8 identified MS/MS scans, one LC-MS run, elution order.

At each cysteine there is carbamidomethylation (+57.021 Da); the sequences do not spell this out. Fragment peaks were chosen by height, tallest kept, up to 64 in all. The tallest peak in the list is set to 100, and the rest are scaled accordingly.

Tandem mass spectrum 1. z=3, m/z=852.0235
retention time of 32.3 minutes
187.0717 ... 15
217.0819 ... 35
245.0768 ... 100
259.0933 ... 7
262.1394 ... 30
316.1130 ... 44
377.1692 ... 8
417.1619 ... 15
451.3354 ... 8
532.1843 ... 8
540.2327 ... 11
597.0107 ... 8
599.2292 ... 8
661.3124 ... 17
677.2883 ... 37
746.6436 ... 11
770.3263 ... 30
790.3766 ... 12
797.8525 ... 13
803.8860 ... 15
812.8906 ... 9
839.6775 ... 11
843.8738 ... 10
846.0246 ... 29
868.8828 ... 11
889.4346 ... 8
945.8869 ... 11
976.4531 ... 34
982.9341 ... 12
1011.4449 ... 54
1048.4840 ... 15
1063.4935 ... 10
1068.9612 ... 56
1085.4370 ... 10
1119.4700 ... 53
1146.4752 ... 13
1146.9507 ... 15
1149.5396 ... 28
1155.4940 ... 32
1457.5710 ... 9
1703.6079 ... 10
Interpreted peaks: {"262.1394": "y2 +DK", "377.1692": "y3 +D", "540.2327": "y4 +Y", "677.2883": "y5 +H", "790.3766": "y6 +I", "889.4346": "y7 +V", "1063.4935": "y9 +SS", "982.9341": "y18++", "1011.4449": "y19++ +G", "1068.9612": "y20++ +D", "1119.4700": "y21++ +T", "770.3263": "y22+++ +A", "245.0768": "b2 +DE", "316.1130": "b3 +A", "417.1619": "b4 +T", "532.1843": "b5 +D", "1146.4752": "b22++", "945.8869": "y17-NH3++", "217.0819": "a2", "846.0246": "precursor-NH3+++", "187.0717": "internal EG"}
Rank 1: DEATDGGGDNKEGEDSSVIHYDDK via the M+1 peak
ID confidence: probable, 90%
Protein: Chromodomain-helicase-DNA-binding protein 4 (CHD4, Q14839) | Residues: 1229-1252 | Taxon: Homo sapiens

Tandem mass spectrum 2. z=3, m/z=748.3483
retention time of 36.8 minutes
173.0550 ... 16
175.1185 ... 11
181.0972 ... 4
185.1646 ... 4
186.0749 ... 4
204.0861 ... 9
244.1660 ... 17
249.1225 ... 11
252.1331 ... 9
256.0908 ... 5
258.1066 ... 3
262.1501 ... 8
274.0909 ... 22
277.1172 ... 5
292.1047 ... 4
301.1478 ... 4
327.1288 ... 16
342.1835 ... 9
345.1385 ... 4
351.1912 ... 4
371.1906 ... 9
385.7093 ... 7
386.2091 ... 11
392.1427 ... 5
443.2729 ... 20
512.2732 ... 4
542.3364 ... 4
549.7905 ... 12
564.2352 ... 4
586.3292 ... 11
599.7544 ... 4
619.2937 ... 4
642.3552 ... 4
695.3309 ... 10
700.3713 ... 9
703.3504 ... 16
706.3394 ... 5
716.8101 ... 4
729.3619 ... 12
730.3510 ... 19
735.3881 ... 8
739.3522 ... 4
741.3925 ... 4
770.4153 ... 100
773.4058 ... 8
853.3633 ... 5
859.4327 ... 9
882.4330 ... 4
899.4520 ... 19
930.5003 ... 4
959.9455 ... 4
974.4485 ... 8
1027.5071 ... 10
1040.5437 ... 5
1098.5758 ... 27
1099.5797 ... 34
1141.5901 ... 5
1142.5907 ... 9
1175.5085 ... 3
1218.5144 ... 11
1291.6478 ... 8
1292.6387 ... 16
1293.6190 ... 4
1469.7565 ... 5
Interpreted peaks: {"175.1185": "y1 +R", "262.1501": "y2 +S", "586.3292": "y5 +PNL", "770.4153": "y7 +PS", "385.7093": "y7++", "899.4520": "y8 +E", "1027.5071": "y9 +Q", "173.0550": "b1 +(carb)-E", "345.1385": "b3 +TA", "882.4330": "y8-NH3", "256.0908": "b2-H2O", "327.1288": "b3-H2O", "301.1478": "internal TAQ"}
Rank 1: (carb)-ETAQNTQTGNQQEPSPNLSR
ID confidence: probable, 90%
Protein: Structure-specific endonuclease subunit SLX4 (SLX4, Q8IY92) | Residues: 155-174 | Taxon: Homo sapiens

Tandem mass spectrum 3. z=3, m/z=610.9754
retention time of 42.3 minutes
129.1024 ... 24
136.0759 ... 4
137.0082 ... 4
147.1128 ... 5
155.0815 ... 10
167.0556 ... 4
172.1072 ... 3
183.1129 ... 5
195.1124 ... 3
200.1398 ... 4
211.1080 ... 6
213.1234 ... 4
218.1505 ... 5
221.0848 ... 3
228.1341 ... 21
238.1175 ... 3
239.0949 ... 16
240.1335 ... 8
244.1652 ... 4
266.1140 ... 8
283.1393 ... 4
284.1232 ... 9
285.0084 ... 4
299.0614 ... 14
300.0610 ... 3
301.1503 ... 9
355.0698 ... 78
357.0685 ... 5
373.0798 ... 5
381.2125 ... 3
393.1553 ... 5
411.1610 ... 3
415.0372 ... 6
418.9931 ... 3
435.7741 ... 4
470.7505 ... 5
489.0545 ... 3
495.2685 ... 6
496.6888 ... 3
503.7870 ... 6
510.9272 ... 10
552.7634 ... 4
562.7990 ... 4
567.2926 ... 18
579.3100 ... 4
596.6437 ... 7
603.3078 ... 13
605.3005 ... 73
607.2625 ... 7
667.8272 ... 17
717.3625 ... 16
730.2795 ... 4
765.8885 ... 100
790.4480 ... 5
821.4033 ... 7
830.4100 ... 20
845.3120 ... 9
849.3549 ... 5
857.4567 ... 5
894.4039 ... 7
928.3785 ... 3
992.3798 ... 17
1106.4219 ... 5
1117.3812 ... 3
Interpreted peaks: {"607.2625": "y5", "495.2685": "y8++ +RII", "603.3078": "y10++ +TD", "667.8272": "y11++ +E", "717.3625": "y12++ +V", "765.8885": "y13++ +P", "510.9272": "y13+++", "830.4100": "y14++ +E", "172.1072": "b1 +(carb)-K", "301.1503": "b2 +E", "821.4033": "y14-H2O++", "283.1393": "b2-H2O", "284.1232": "b2-NH3", "240.1335": "b4-H2O++", "605.3005": "precursor-NH3+++"}
Rank 1: (carb)-KEPVETDRIISQCGR
ID confidence: secure, 99%
Protein: Transcription factor Maf (MAF, O75444) | Residues: 34-48 | Taxon: Homo sapiens

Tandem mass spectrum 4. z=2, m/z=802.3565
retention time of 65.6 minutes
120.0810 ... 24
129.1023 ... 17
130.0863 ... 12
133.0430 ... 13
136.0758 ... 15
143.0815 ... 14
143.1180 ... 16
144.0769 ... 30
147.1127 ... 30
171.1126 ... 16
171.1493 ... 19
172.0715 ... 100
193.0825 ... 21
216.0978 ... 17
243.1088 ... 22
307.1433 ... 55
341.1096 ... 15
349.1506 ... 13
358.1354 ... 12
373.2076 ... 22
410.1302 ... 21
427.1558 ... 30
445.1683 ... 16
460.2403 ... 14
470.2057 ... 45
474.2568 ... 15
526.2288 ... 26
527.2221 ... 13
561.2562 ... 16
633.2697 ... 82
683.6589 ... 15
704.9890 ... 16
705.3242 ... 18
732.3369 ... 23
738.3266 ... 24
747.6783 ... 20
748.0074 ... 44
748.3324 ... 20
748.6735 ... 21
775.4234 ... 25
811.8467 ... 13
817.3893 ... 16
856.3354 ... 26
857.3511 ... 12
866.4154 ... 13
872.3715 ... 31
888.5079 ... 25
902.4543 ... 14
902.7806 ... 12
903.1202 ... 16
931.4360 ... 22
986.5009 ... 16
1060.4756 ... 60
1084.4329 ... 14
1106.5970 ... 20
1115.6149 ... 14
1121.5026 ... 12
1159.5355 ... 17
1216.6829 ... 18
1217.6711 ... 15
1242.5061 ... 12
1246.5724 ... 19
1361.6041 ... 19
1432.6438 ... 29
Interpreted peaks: {"147.1127": "y1 +K", "307.1433": "y2 +C", "470.2057": "y3 +Y", "633.2697": "y4 +Y", "732.3369": "y5 +V", "931.4360": "y7 +QA", "1060.4756": "y8 +E", "1159.5355": "y9 +V", "1246.5724": "y10 +S", "1361.6041": "y11 +D", "1432.6438": "y12 +A", "172.0715": "b1 +(carb)-Q", "243.1088": "b2 +A", "358.1354": "b3 +D", "445.1683": "b4 +S", "872.3715": "b8", "129.1023": "y1-H2O", "130.0863": "y1-NH3", "341.1096": "b3-NH3", "427.1558": "b4-H2O", "526.2288": "b5-H2O", "144.0769": "a1", "143.1180": "internal AV-CO", "171.1126": "internal AV", "133.0430": "immonium C(cam)", "136.0758": "immonium Y"}
Rank 1: (carb)-QADSVEQAVYYCK
ID confidence: secure, 99%
Protein: Activity-dependent neuroprotector homeobox protein (ADNP, Q9H2P0) | Residues: 156-168 | Taxon: Homo sapiens

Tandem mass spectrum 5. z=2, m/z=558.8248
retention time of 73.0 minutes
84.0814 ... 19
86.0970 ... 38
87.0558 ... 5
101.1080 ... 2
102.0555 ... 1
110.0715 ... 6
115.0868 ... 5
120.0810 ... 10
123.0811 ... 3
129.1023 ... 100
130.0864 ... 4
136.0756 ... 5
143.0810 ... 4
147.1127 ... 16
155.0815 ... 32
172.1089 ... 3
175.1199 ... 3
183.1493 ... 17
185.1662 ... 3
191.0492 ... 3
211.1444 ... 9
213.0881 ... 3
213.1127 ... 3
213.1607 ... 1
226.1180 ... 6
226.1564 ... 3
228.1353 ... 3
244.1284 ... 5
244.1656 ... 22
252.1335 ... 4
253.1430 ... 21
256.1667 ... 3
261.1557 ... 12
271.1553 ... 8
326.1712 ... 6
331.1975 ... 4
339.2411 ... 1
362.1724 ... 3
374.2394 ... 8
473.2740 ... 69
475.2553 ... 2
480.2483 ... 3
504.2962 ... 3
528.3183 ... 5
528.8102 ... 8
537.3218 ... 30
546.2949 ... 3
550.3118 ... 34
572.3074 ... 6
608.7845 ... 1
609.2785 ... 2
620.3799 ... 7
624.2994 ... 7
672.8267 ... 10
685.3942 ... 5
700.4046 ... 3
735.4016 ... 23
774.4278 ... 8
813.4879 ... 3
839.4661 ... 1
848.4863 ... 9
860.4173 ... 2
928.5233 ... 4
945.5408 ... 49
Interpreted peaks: {"147.1127": "y1 +K", "261.1557": "y2 +N", "374.2394": "y3 +L", "620.3799": "y5 +FV", "735.4016": "y6 +D", "848.4863": "y7 +I", "945.5408": "y8 +P", "473.2740": "y8++", "172.1089": "b1 +(carb)-K", "129.1023": "y1-H2O", "130.0864": "y1-NH3", "244.1284": "y2-NH3", "252.1335": "b2-NH3", "480.2483": "b4-NH3", "839.4661": "b7-NH3", "550.3118": "precursor-NH3++", "183.1493": "internal PI-CO", "185.1662": "internal VL-CO", "211.1444": "internal PI", "213.1607": "internal VL", "228.1353": "internal LN", "326.1712": "internal PID", "362.1724": "internal DFV", "475.2553": "internal IDFV", "572.3074": "internal PIDFV", "685.3942": "internal PIDFVL", "84.0814": "immonium K-NH3", "86.0970": "immonium L/I", "87.0558": "immonium N", "101.1080": "immonium K", "120.0810": "immonium F"}
Rank 1: (carb)-KPIDFVLNK
ID confidence: secure, 99%
Protein: Zinc finger protein 800 (ZNF800, Q2TB10) | Residues: 563-571 | Taxon: Homo sapiens

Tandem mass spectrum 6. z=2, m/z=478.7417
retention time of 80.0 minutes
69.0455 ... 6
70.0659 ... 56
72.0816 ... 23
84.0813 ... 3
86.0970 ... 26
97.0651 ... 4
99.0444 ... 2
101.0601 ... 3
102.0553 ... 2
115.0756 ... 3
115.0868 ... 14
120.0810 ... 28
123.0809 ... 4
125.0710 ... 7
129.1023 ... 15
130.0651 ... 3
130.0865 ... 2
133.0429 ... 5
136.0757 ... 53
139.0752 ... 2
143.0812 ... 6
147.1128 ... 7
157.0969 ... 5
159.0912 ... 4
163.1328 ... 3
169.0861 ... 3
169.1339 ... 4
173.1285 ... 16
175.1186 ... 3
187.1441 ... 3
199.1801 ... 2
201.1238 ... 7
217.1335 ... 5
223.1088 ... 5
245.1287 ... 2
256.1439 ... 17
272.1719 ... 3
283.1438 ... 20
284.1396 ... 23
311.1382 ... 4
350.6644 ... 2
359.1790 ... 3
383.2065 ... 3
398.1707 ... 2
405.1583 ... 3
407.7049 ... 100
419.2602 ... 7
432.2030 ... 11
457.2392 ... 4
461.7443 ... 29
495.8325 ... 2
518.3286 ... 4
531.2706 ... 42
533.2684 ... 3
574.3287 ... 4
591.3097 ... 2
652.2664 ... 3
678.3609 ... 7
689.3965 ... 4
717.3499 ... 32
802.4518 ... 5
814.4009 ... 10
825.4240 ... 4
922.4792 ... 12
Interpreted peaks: {"175.1186": "y1 +R", "272.1719": "y2 +P", "432.2030": "y3 +C", "531.2706": "y4 +V", "717.3499": "y5 +W", "359.1790": "y5++", "814.4009": "y6 +P", "407.7049": "y6++", "143.0812": "b1 +(carb)-V", "350.6644": "y5-NH3++", "115.0868": "a1", "256.1439": "internal PW-CO", "284.1396": "internal PW", "383.2065": "internal PWV", "70.0659": "immonium P", "72.0816": "immonium V", "133.0429": "immonium C(cam)", "159.0912": "immonium W"}
Rank 1: (carb)-VPWVCPR
ID confidence: secure, 99%
Protein: Serine/threonine-protein phosphatase 1 regulatory subunit 10 (PPP1R10, Q96QC0) | Residues: 459-465 | Taxon: Homo sapiens

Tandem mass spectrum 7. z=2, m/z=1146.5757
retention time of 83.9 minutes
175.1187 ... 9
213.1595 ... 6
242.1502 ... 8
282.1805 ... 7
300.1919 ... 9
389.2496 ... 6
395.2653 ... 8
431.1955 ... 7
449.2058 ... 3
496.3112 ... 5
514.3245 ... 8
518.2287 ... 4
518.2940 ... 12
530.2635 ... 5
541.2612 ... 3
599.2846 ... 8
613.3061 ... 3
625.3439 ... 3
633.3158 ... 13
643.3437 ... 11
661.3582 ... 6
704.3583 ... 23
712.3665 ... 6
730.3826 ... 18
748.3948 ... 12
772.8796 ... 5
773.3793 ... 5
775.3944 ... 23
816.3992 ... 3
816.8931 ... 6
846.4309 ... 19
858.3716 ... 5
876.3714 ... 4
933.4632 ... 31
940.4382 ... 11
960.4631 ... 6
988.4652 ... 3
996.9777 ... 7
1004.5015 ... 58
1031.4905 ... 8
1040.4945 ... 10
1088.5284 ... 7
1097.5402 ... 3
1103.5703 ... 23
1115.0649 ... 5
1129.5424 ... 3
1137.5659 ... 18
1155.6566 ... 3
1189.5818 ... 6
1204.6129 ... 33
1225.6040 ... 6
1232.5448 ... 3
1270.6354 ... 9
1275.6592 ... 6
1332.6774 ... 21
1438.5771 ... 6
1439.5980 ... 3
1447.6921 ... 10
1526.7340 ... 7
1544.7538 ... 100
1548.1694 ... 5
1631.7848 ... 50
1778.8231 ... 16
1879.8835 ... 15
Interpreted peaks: {"175.1187": "y1 +R", "389.2496": "y3 +TL", "518.2940": "y4 +E", "633.3158": "y5 +D", "704.3583": "y6 +A", "775.3944": "y7 +A", "846.4309": "y8 +A", "933.4632": "y9 +S", "1004.5015": "y10 +A", "1103.5703": "y11 +V", "1204.6129": "y12 +T", "1275.6592": "y13 +A", "1332.6774": "y14 +G", "1447.6921": "y15 +D", "1544.7538": "y16 +P", "772.8796": "y16++", "1631.7848": "y17 +S", "816.3992": "y17++", "1778.8231": "y18 +M(ox)", "1879.8835": "y19 +T", "940.4382": "y19++", "996.9777": "y20++ +L", "1040.4945": "y21++ +S", "213.1595": "b2 +VL", "300.1919": "b3 +S", "514.3245": "b5 +LT", "661.3582": "b6 +M(ox)", "748.3948": "b7 +S", "960.4631": "b9 +PD", "1088.5284": "b11 +GA", "1189.5818": "b12 +T", "1526.7340": "y16-H2O", "988.4652": "y20-NH3++", "1031.4905": "y21-H2O++", "282.1805": "b3-H2O", "395.2653": "b4-H2O", "496.3112": "b5-H2O", "643.3437": "b6-H2O", "730.3826": "b7-H2O", "1270.6354": "b13-H2O", "1137.5659": "precursor-H2O++", "449.2058": "internal SLTM(ox)", "541.2612": "internal PDGATV", "773.3793": "y16++ iso1"}
Rank 1: VLSLTM(ox)SPDGATVASAAADETLR
ID confidence: secure, 99%
Protein: Cell division cycle protein 20 homolog (CDC20, Q12834) | Residues: 446-468 | Taxon: Homo sapiens

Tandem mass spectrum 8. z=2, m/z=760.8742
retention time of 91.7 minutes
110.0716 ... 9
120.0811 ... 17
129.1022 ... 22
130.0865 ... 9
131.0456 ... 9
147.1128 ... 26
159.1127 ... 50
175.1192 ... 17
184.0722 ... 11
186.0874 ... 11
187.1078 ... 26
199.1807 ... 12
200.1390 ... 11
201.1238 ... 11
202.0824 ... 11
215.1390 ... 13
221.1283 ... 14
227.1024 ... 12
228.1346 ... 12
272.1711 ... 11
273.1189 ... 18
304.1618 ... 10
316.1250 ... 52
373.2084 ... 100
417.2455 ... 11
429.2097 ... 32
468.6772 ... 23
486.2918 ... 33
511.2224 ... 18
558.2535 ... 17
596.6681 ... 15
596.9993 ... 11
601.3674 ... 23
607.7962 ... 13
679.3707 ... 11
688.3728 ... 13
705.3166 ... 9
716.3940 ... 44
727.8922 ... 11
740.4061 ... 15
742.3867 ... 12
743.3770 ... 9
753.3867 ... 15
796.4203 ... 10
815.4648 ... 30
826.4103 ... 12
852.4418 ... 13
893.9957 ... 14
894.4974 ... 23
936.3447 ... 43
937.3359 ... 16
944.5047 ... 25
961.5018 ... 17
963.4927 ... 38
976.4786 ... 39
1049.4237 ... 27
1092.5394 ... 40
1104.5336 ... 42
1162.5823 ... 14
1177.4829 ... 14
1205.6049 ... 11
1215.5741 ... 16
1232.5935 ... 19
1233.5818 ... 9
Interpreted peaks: {"147.1128": "y1 +K", "373.2084": "y3 +PE", "486.2918": "y4 +L", "688.3728": "y6 +MA", "963.4927": "y8 +FQ", "1092.5394": "y9 +E", "131.0456": "b1 +(carb)-S", "202.0824": "b2 +A", "316.1250": "b3 +N", "429.2097": "b4 +I", "558.2535": "b5 +E", "705.3166": "b6 +F", "129.1022": "y1-H2O", "130.0865": "y1-NH3", "184.0722": "b2-H2O", "120.0811": "immonium F"}
Rank 1: (carb)-SANIEFQMALPEK
ID confidence: secure, 99%
Protein: AT-rich interactive domain-containing protein 4B (ARID4B, Q4LE39) | Residues: 399-411 | Taxon: Homo sapiens

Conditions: The sample derives from Homo sapiens. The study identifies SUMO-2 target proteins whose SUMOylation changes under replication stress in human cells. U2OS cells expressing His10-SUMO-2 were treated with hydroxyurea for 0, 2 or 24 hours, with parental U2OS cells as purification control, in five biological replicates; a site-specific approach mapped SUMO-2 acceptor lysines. Recorded for this sample: strain: U2OS; treatment: hydroxyurea; time: 24 h; extract: His10-SUMO-2 conjugate purification (denaturing). Protease: trypsin. Fragmented using HCD.